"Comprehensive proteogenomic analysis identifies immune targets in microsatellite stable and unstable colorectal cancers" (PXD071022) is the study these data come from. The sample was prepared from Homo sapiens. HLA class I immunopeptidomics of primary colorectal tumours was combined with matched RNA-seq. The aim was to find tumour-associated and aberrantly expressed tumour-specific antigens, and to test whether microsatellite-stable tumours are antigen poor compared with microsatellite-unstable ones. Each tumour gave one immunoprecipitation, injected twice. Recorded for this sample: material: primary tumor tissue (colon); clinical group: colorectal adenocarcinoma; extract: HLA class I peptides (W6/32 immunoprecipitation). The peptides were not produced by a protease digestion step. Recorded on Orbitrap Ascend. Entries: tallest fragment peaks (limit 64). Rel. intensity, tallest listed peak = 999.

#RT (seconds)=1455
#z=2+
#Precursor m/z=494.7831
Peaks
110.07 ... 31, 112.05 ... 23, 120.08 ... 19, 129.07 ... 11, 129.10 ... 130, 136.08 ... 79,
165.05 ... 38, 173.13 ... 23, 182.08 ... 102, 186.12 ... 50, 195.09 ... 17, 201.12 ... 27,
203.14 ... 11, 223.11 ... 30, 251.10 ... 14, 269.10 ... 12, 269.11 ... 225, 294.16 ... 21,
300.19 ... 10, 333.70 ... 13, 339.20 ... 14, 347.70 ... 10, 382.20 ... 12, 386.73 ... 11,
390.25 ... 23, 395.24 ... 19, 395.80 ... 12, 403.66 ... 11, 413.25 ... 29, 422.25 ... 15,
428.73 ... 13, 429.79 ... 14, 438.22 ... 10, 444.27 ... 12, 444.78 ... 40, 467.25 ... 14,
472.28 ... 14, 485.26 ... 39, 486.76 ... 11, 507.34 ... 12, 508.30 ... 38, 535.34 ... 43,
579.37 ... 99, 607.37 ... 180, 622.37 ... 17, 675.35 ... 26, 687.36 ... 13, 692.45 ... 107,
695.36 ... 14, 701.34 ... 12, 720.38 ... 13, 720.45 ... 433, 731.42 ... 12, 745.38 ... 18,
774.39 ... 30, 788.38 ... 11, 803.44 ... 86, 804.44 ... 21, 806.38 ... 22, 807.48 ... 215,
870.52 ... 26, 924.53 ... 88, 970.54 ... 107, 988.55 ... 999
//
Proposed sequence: GKKGHVLSY
Match probability: 0.99
Mods: none | Calculated mass: 987.5502 Da | Precursor mass error: +1.5 ppm | Explained intensity: 46% | Cleavages seen: 6 of 8 | Observed mass: 987.552 Da
Labelled peaks: y1 +Y (182.08); y2 +S (269.11); y3 +L (382.20); y6 +GHV (675.35); y7 +K (803.44); b2 +GK (186.12); b5 +KGH (508.30); b6 +V (607.37); b7 +L (720.45); b8 +S (807.48); y2-H2O (251.10); b8-H2O++ (395.24); a6 (579.37); a7 (692.45); int. GHV (294.16); int. VLS (300.19); int. KGHV (422.25); immonium H (110.07); immonium Y (136.08)